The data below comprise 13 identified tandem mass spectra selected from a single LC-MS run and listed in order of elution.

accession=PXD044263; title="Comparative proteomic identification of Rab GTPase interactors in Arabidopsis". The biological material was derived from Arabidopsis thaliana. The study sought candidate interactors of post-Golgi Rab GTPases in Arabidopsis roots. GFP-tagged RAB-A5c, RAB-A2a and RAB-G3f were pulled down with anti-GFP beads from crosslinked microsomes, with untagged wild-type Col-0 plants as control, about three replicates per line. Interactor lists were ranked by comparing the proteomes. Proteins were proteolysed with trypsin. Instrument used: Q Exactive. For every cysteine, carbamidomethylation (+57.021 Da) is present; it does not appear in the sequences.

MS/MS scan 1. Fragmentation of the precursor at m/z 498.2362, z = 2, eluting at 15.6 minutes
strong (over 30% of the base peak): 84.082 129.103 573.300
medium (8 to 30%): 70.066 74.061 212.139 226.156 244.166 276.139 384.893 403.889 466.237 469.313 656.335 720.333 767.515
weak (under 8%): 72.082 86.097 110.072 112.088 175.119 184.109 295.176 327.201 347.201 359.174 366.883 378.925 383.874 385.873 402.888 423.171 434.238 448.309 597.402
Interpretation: M[Oxidation]KM[Oxidation]PETAR
Confidence: almost certain, 99%
Molecular formula: C39H70N12O14S2; Calculated mass: 994.4576 Da; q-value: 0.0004; Neutral mass: 994.458 Da
Peaks accounted for: 70.066 [P immonium], 74.061 [T immonium], 84.082 [K-17 immonium], 112.088 [R-17 immonium], 175.119 [y1], 212.139 [b2-64], 276.139 [b2], 347.201 [y3], 359.174 [b3-64], 423.171 [b3], 466.237 [prec-64^2+], 573.300 [y5], 656.335 [y6-64], 720.333 [y6]

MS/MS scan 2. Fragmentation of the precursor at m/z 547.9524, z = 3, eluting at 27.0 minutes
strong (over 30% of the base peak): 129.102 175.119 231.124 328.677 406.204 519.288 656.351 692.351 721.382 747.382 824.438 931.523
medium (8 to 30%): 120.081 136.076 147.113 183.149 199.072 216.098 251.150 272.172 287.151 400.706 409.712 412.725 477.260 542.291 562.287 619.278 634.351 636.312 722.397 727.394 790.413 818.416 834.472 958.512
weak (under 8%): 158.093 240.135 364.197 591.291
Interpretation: FRGEEKAPAHLGSSR
Confidence: almost certain, 99%
Molecular formula: C70H112N24O22; Calculated mass: 1640.8383 Da; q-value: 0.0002; Neutral mass: 1640.835 Da
Peaks accounted for: 120.081 [F immonium], 158.093 [y1-17], 175.119 [y1], 240.135 [internal APA], 251.150 [internal HL], 287.151 [b2-17], 328.677 [y6^2+], 364.197 [y7^2+], 400.706 [b7-18^2+], 406.204 [y4], 409.712 [b7^2+], 412.725 [y8^2+], 519.288 [y5], 562.287 [b10^2+], 591.291 [a5], 619.278 [b5], 656.351 [y6], 727.394 [y7], 747.382 [b6], 818.416 [b7], 824.438 [y8]
Probably co-isolated: SQTQKHPLSSTLASR [z=3] - 216.098 [b2], 634.351 [y6], 721.382 [y7], 834.472 [y8], 931.523 [y9]

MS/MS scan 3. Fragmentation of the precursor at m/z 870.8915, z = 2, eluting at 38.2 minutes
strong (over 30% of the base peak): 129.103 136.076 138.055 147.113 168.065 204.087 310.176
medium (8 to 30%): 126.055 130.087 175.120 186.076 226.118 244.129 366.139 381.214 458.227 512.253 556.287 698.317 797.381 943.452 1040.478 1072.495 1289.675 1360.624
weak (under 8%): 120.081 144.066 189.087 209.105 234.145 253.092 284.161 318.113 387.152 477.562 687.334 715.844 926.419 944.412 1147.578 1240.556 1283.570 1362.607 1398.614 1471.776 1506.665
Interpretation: VDKDNENEVGEMAYK
Confidence: almost certain, 99%
Molecular formula: C72H113N19O29S; Calculated mass: 1739.7672 Da; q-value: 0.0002; Neutral mass: 1739.768 Da
Peaks accounted for: 129.103 [y1-18], 130.087 [y1-17], 136.076 [Y immonium], 147.113 [y1], 310.176 [y2], 318.113 [internal GEM], 381.214 [y3], 458.227 [b4], 512.253 [y4], 698.317 [y6], 797.381 [y7], 926.419 [y8], 944.412 [b8], 1040.478 [y9], 1283.570 [y11]

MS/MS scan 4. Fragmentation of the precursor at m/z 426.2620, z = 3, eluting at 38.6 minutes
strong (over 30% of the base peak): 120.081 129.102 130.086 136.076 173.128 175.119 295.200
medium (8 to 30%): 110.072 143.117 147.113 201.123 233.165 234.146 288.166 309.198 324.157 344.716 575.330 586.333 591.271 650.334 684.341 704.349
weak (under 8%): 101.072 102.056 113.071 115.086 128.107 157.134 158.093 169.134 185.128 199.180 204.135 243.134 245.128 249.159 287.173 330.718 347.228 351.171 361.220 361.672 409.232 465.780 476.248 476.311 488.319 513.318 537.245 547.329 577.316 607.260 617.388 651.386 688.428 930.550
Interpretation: LLRPHALELSK
Confidence: almost certain, 99%
Molecular formula: C58H101N17O15; Calculated mass: 1275.7663 Da; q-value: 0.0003; Neutral mass: 1275.764 Da
Peaks accounted for: 102.056 [E immonium], 110.072 [H immonium], 129.102 [y1-18], 130.086 [y1-17], 147.113 [y1], 199.180 [a2], 234.146 [y2], 309.198 [b5^2+], 344.716 [b6^2+], 347.228 [y3], 465.780 [b8^2+], 513.318 [b9-18^2+], 617.388 [b5], 688.428 [b6], 930.550 [b8]

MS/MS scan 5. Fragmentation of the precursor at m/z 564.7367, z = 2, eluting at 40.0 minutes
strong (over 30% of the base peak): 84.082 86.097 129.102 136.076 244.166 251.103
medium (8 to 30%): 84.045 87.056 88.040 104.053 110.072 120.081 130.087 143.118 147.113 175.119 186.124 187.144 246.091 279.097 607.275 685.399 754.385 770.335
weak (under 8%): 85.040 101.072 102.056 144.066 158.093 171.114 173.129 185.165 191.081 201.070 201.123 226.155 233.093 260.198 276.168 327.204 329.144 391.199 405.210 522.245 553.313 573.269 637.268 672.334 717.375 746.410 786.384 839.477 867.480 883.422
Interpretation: DYNVDMM[Oxidation]PK
Confidence: highly likely, 85%
Other possibilities: DYNVDM[Oxidation]MPK - less likely, 15%
Molecular formula: C47H73N11O17S2; Calculated mass: 1127.4627 Da; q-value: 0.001; Neutral mass: 1127.459 Da
Peaks accounted for for the first candidate: 84.082 [K-17 immonium], 87.056 [N immonium], 88.040 [a1], 104.053 [M immonium], 129.102 [y1-18], 130.087 [y1-17], 136.076 [Y immonium], 147.113 [y1], 226.155 [y2-18], 244.166 [y2], 251.103 [a2], 279.097 [b2], 327.204 [y3-64], 329.144 [internal NVD], 391.199 [y3], 522.245 [y4], 573.269 [y5-64], 637.268 [y5], 672.334 [y6-64], 786.384 [y7-64]

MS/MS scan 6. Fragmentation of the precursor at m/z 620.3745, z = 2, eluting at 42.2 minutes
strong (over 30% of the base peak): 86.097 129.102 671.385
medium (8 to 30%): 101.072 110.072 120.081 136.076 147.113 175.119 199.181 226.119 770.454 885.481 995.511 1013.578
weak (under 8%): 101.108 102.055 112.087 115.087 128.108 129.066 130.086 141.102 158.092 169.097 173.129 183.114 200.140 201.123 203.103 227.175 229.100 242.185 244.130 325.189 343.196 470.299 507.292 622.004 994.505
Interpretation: LLKDVPQSALR
Confidence: almost certain, 99%
Molecular formula: C55H98N16O16; Calculated mass: 1238.7347 Da; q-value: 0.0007; Neutral mass: 1238.734 Da
Peaks accounted for: 86.097 [L/I immonium], 101.072 [Q immonium], 101.108 [K immonium], 112.087 [R-17 immonium], 158.092 [y1-17], 175.119 [y1], 199.181 [a2], 226.119 [internal PQ], 227.175 [b2], 242.185 [internal LK], 244.130 [internal KD], 325.189 [internal VPQ], 343.196 [internal KDV], 470.299 [b4], 507.292 [y9^2+], 671.385 [y6], 770.454 [y7], 885.481 [y8], 1013.578 [y9]

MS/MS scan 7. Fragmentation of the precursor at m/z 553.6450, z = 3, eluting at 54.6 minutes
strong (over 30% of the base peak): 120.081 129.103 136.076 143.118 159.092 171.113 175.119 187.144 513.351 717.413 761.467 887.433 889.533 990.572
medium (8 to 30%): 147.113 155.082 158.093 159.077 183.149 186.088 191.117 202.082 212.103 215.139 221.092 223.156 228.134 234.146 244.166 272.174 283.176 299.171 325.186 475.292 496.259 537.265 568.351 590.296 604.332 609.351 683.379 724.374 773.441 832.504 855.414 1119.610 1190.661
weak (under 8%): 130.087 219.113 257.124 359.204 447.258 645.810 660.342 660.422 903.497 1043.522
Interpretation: AVINAAETGATFPLKR
Confidence: almost certain, 99%
Molecular formula: C74H123N21O22; Calculated mass: 1657.9152 Da; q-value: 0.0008; Neutral mass: 1657.913 Da
Peaks accounted for: 120.081 [F immonium], 143.118 [a2], 158.093 [y1-17], 171.113 [b2], 175.119 [y1], 257.124 [internal NAA], 299.171 [internal INA], 513.351 [y4], 660.422 [y5], 761.467 [y6], 832.504 [y7], 889.533 [y8], 990.572 [y9], 1119.610 [y10], 1190.661 [y11]
Probably co-isolated: YGAGIGPGVYDIHSPR [z=3] - 221.092 [b2], 272.174 [y2], 359.204 [y3], 609.351 [y5], 724.374 [y6], 887.433 [y7], 1043.522 [y9]

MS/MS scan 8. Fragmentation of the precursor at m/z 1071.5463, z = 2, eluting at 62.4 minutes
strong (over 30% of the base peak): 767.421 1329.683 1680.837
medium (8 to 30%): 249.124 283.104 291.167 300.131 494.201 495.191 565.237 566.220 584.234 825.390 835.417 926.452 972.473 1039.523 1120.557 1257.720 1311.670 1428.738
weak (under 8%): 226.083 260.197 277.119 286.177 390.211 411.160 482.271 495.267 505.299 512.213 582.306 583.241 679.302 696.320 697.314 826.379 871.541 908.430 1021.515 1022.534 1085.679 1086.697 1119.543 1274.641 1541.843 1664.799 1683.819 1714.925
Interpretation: ENGQTALVPLFHSQDTISGK
Confidence: highly likely, 90%
Molecular formula: C93H148N26O32; Calculated mass: 2141.0753 Da; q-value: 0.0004; Neutral mass: 2141.078 Da
Peaks accounted for: 226.083 [b2-18], 283.104 [b3-18], 286.177 [internal TAL], 291.167 [y3], 300.131 [internal NGQ], 411.160 [b4-18], 505.299 [y5], 512.213 [b5-18], 582.306 [internal PLFHS], 583.241 [b6-18], 584.234 [b6-17], 697.314 [b7-17], 835.417 [y8], 972.473 [y9], 1119.543 [y10], 1311.670 [y12-18], 1329.683 [y12], 1428.738 [y13], 1541.843 [y14]

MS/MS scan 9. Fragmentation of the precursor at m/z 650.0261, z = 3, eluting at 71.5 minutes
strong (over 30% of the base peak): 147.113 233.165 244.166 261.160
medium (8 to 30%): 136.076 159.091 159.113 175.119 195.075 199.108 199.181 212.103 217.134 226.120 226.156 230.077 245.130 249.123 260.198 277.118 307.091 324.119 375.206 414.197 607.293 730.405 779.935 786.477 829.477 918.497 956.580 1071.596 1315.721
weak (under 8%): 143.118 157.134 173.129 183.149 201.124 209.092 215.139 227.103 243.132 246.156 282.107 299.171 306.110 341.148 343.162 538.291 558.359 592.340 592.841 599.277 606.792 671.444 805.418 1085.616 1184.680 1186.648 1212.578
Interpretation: IFEPFKDNKVELLMPK
Confidence: almost certain, 99%
Molecular formula: C92H146N20O24S; Calculated mass: 1947.0540 Da; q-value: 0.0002; Neutral mass: 1947.056 Da
Peaks accounted for: 147.113 [y1], 226.156 [y2-18], 233.165 [a2], 244.166 [y2], 261.160 [b2], 375.206 [y3], 779.935 [y13^2+], 829.477 [y7], 1186.648 [y10]

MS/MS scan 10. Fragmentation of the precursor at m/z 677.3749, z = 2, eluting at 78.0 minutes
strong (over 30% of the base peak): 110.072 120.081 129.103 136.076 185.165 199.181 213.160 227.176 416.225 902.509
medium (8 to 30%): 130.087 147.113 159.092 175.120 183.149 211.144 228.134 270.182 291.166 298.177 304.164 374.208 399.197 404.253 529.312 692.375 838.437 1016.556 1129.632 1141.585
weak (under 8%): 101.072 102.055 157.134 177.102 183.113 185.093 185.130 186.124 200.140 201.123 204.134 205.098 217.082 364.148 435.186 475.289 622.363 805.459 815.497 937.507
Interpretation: LVGFVSEFALSGK
Confidence: almost certain, 99%
Molecular formula: C64H100N14O18; Calculated mass: 1352.7340 Da; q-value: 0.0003; Neutral mass: 1352.735 Da
Peaks accounted for: 102.055 [E immonium], 120.081 [F immonium], 129.103 [y1-18], 130.087 [y1-17], 147.113 [y1], 185.165 [a2], 186.124 [y2-18], 204.134 [y2], 213.160 [b2], 270.182 [b3], 291.166 [y3], 304.164 [internal VGF], 404.253 [y4], 435.186 [internal SEFA], 475.289 [y5], 622.363 [y6], 838.437 [y8], 937.507 [y9], 1141.585 [y11]

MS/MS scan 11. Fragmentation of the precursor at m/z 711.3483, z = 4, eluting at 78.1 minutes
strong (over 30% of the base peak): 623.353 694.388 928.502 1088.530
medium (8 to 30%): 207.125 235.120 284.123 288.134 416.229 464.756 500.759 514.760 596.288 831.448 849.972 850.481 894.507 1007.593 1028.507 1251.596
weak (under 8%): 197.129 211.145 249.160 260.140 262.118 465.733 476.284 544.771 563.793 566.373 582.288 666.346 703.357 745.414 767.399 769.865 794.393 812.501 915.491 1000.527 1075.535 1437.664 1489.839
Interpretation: GGFTQFRPHYITWYCPHAFTLSR
Confidence: almost certain, 99%
Molecular formula: C134H184N36O32S; Calculated mass: 2841.3598 Da; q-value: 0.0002; Neutral mass: 2841.364 Da
Peaks accounted for: 207.125 [internal PH-28], 235.120 [internal PH], 260.140 [internal TW-28], 262.118 [b3], 288.134 [internal TW], 416.229 [y7^2+], 464.756 [y8^2+], 476.284 [y4], 514.760 [b9^2+], 544.771 [y9^2+], 596.288 [b10^2+], 623.353 [y5], 694.388 [y6], 703.357 [b12^2+], 769.865 [y12^2+], 794.393 [b7], 831.448 [y7], 928.502 [y8], 1028.507 [b9], 1088.530 [y9], 1251.596 [y10], 1437.664 [y11]

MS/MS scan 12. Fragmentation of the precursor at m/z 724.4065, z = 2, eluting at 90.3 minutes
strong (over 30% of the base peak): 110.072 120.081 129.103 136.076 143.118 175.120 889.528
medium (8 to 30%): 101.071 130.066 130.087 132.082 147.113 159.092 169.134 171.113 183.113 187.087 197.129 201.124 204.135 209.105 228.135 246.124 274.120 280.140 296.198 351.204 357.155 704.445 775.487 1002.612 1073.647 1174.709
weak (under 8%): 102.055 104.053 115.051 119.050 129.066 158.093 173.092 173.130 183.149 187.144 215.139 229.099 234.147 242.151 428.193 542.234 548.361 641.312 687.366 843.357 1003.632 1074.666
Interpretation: SWTALNAGVFLIR
Confidence: almost certain, 99%
Molecular formula: C68H106N18O17; Calculated mass: 1446.7983 Da; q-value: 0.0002; Neutral mass: 1446.798 Da
Peaks accounted for: 120.081 [F immonium], 158.093 [y1-17], 159.092 [W immonium], 175.120 [y1], 228.135 [internal AGV], 246.124 [a2], 274.120 [b2], 357.155 [b3-18], 428.193 [b4-18], 548.361 [y4], 704.445 [y6], 775.487 [y7], 889.528 [y8], 1002.612 [y9], 1073.647 [y10], 1174.709 [y11]

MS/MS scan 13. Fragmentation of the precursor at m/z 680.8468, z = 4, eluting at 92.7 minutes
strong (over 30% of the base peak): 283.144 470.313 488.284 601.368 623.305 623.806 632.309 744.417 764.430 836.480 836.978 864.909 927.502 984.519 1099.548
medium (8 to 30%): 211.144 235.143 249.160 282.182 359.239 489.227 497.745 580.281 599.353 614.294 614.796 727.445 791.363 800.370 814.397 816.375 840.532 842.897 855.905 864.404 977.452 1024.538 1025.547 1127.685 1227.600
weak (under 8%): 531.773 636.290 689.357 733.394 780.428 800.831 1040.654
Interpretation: QLSLHHDYISSLVQDGYYLEALR
Confidence: highly likely, 90%
Molecular formula: C123H186N32O38; Calculated mass: 2719.3606 Da; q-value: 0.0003; Neutral mass: 2719.358 Da
Peaks accounted for: 359.239 [y3], 488.284 [y4], 489.227 [b8-17^2+], 497.745 [b8^2+], 601.368 [y5], 614.294 [y10^2+], 614.796 [y10^2+ M+1], 632.309 [b11-18^2+], 689.357 [b12-17^2+], 764.430 [y6], 814.397 [b7-17], 927.502 [y7], 977.452 [b8-17], 984.519 [y8], 1099.548 [y9], 1227.600 [y10]